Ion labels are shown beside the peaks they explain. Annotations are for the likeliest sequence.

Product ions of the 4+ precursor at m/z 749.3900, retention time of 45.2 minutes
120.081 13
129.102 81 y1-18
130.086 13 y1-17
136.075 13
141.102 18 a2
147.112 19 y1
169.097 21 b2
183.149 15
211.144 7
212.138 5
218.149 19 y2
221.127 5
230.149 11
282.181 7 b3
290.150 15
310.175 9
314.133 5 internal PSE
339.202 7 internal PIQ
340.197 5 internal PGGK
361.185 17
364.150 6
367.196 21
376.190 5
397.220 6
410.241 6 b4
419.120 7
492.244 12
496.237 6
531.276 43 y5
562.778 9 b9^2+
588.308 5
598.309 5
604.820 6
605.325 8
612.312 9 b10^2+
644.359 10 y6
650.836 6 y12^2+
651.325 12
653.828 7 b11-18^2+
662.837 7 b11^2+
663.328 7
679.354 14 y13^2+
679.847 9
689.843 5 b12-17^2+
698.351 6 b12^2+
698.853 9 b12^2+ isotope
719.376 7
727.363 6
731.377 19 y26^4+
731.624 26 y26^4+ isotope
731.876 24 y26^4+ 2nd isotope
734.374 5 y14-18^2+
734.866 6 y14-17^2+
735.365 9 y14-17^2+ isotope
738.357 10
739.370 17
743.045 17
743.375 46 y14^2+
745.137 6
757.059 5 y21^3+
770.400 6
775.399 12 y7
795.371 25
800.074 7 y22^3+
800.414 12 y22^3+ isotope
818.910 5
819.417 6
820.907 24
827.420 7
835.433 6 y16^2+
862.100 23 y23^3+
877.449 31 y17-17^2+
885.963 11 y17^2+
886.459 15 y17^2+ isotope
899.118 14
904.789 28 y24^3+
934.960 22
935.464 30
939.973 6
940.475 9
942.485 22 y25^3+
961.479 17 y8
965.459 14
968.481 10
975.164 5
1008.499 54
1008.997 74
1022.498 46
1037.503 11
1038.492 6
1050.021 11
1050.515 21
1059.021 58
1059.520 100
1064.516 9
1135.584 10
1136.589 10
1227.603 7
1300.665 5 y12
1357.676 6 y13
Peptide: APIQWEERNVTAIQGPGGKWMIPSEAK via the M+1 peak (85%)
Modifications: none; Formula: C134H209N37O39S; Backbone bonds with an ion: 19 of 26; Observed mass: 2993.531 Da (M+1 peak); Stretches of unproven order: E7-N9, P16-K19, P23-E25

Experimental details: Taxon: Homo sapiens. The protease used was trypsin. Fragmentation used: HCD.